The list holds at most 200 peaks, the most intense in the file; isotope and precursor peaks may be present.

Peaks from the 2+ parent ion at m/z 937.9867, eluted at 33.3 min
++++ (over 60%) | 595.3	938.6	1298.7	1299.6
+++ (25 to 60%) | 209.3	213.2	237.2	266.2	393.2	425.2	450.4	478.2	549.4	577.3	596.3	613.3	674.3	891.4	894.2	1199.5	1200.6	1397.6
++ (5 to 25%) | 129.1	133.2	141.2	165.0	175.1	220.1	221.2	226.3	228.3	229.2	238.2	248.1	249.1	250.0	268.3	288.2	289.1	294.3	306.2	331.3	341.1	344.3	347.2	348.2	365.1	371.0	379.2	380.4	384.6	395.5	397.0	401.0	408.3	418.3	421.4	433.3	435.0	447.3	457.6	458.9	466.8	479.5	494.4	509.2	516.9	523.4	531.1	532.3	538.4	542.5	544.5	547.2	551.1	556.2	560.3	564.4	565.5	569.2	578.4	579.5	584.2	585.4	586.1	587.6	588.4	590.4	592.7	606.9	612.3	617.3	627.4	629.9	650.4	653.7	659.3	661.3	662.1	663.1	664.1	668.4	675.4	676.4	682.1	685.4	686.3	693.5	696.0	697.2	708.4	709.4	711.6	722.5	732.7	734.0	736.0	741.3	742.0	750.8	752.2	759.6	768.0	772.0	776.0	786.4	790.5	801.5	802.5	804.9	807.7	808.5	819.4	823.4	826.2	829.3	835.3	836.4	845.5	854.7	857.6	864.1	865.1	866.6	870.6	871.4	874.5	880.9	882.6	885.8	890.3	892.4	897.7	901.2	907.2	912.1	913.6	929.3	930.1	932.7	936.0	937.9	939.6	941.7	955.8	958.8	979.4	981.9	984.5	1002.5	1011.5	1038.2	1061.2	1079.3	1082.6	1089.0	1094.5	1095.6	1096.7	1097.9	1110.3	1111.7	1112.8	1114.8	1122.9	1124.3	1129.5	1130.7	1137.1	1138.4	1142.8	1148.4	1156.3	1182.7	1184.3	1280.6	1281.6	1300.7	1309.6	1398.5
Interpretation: LVQHVVSQNC[Carbamidomethyl]DGLHLR - 0.99
Modifications: carbamidomethylation on C10
Error: +0.4 ppm
Matched intensity: 23%
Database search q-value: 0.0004
From protein: NAD-dependent protein deacetylase sirtuin-7 (SIRT7, Q9NRC8)
Organism: Homo sapiens
Order taken from the database: L1-V2, S7-Q8, N9-D11
What each peak is:
175.1	y(1)
288.2	y(2)
425.2	y(3)
538.4	y(4)
595.3	y(5)
1199.5	y(10)
1298.7	y(11)
1397.6	y(12)
213.2	b(2)
341.1	b(3)
478.2	b(4)
676.4	b(6)
891.4	b(8)
1280.6	b(11)
560.3	b(5)-NH3
659.3	b(6)-NH3
577.3	b(5) or y(5)-H2O
596.3	y(5) 13C
892.4	b(8) 13C
1200.6	y(10) 13C
1299.6	y(11) 13C
1398.5	y(12) 13C

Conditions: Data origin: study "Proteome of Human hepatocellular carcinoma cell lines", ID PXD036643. This sample is of Homo sapiens origin. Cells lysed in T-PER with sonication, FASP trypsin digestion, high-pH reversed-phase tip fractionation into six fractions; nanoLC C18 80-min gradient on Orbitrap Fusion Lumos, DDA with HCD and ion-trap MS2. Sample conditions: run type: fraction series; strain: HCCLM3; material: cultured cells; health: hepatocellular carcinoma; medium: DMEM with 10% fetal bovine serum; extract: whole-cell lysate tryptic peptides, high-pH reversed-phase fractionated; fraction: 6. Enzyme: trypsin. Fragment ions were generated by HCD. Fragment masses are of low resolution, good to about 0.5 m/z.